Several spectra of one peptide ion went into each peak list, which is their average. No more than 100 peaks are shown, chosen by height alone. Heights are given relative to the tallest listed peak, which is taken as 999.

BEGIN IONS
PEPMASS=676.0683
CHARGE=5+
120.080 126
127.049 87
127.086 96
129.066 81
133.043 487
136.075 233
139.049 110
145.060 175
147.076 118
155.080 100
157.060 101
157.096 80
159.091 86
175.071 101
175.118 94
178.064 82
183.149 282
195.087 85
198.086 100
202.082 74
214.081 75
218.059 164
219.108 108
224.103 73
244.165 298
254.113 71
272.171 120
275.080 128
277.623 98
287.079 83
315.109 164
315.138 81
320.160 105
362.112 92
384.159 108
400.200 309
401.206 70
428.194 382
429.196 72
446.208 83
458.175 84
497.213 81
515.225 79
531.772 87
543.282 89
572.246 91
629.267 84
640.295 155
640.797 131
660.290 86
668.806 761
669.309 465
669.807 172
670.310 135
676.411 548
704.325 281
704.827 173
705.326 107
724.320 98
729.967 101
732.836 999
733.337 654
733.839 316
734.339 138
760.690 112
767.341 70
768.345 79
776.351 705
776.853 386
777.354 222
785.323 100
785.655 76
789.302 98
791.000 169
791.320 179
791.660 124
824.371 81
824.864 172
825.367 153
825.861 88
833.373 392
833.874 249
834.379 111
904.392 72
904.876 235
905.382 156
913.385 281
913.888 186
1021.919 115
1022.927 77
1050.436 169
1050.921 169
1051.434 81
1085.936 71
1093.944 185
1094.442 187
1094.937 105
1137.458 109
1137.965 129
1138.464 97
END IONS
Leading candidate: C[Carbamidomethyl]GPISGGC[Carbamidomethyl]C[Carbamidomethyl]GPSSGGC[Carbamidomethyl]C[Carbamidomethyl]NSGAGGC[Carbamidomethyl]C[Carbamidomethyl]LSHHRPR (99%)
Modifications: carbamidomethylation on C1, carbamidomethylation on C8, carbamidomethylation on C9, carbamidomethylation on C16, carbamidomethylation on C17, carbamidomethylation on C24 and carbamidomethylation on C25
Theoretical neutral mass: 3375.3049 Da
Cleavages seen: 22 of 31
Species: Homo sapiens
Order taken from the database: C1-G2, C9-G10, G15-C16, G23-C24, C25-R30
Interpreted peaks:
  732.84 y13^2+
  668.81 y11^2+
  776.35 y14^2+
  733.34 y13^2+ 13C
  133.04 a1
  669.31 y11^2+ 13C
  833.37 y15^2+
  776.85 y14^2+ 13C
  428.19 b4
  733.84 y13^2+ 13C2
  400.20 a4
  913.39 y16^2+
  704.33 y12^2+
  833.87 y15^2+ 13C
  904.88 y16-17^2+
  777.35 y14^2+ 13C2
  1094.44 y20^2+ 13C
  913.89 y16^2+ 13C
  1093.94 y20^2+
  145.06 int SG
  704.83 y12^2+ 13C
  669.81 y11^2+ 13C2
  824.86 y15-17^2+
  1050.44 y19^2+
  1050.92 y19^2+ 13C
  791.00 y22^3+
  315.11 b3
  218.06 b2
  905.38 y16-17^2+ 13C
  640.30 y10^2+
  825.37 y15-17^2+ 13C
  734.34 y13^2+ 13C3
  670.31 y11^2+ 13C3
  640.80 y10^2+ 13C
  1137.97 y21^2+ 13C
  275.08 int C[Carbamidomethyl]N
  272.17 y2
  147.08 int SS-28
  1021.92 y18^2+
  834.38 y15^2+ 13C2
  1137.46 y21^2+
  705.33 y12^2+ 13C2
  1094.94 y20^2+ 13C2
  175.07 int SS
  157.06 int SS-18
  155.08 int GP
  789.30 b8
  724.32 y13-17^2+
  1138.46 y21^2+ 13C2
  127.09 int GP-28
  175.12 y1
  362.11 int C[Carbamidomethyl]NS
  572.25 b6
  825.86 y15-17^2+ 13C2
  127.05 int SG-18
  531.77 y8^2+
  660.29 y11-17^2+
  629.27 b7
  446.21 y11^3+
  1051.43 y19^2+ 13C2
  824.37 y15-18^2+
  129.07 int GA
  497.21 b5-18
  515.23 b5
  202.08 int NS
  429.20 b4 13C
  904.39 y16-18^2+
  401.21 a4 13C
  767.34 y14-18^2+

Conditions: The origin of the sample is Homo sapiens. The method of fragmentation was HCD.